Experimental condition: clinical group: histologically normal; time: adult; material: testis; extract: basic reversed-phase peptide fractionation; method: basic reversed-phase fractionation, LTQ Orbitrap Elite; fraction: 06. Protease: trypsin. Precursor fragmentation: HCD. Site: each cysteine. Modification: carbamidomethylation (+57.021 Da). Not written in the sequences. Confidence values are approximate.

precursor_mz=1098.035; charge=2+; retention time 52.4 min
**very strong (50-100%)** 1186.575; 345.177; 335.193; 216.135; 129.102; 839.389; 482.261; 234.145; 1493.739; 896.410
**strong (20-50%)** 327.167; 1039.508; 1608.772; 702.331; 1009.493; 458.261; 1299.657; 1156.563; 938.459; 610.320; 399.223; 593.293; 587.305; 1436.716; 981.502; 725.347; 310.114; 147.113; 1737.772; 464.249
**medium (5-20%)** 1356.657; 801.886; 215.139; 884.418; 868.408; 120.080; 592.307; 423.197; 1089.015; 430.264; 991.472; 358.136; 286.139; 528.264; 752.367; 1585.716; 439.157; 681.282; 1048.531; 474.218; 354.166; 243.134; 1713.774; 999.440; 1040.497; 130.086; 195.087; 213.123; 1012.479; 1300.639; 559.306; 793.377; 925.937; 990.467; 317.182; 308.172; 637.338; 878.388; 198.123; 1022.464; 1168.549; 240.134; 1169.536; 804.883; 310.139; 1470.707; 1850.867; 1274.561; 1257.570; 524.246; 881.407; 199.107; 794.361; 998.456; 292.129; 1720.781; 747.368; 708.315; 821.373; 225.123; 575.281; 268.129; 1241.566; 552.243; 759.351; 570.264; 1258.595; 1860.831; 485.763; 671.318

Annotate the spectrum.
147.113: y1 | 234.145: y2 | 335.193: y3 | 482.261: y4 | 610.320: y5 | 725.347: y6 | 839.389: y7 | 938.459: y8 | 1039.508: y9 | 1186.575: y10 | 1299.657: y11 | 1436.716: y12 | 1493.739: y13 | 747.368: y13^2 | 1608.772: y14 | 804.883: y14^2 | 990.467: y17^2 | 216.135: b2 | 345.177: b3 | 458.261: b4 | 587.305: b5 | 702.331: b6 | 759.351: b7 | 896.410: b8 | 1009.493: b9 | 1156.563: b10 | 1470.707: b13 | 793.377: b14^2 | 129.102: y1-H2O | 130.086: y1-NH3 | 464.249: y4-H2O | 592.307: y5-H2O | 593.293: y5-NH3 | 708.315: y6-NH3 | 821.373: y7-H2O | 1169.536: y10-NH3 | 1720.781: y15-NH3 | 198.123: b2-H2O | 199.107: b2-NH3 | 327.167: b3-H2O | 317.182: a3 | 430.264: a4 | 559.306: a5 | 981.502: a9 | 195.087: internal GH | 215.139: internal EI-CO | 225.123: internal EI-H2O | 243.134: internal EI | 308.172: internal GHI | 310.114: internal N[Deamidated]GH | 358.136: internal NDQ | 423.197: internal N[Deamidated]GHI | 439.157: internal EN[Deamidated]GH | 120.080: immonium F

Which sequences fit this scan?
1. SKEIEN[Deamidated]GHIFTVNDQFTSK [very strong]

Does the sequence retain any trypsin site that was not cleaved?
The count is 1, after K2.

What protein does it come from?
Cullin-3 (CUL3, Q13618), residues 650 to 668.

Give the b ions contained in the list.
b2, b3, b4, b5, b6, b7, b8, b9, b10, b13 and b14.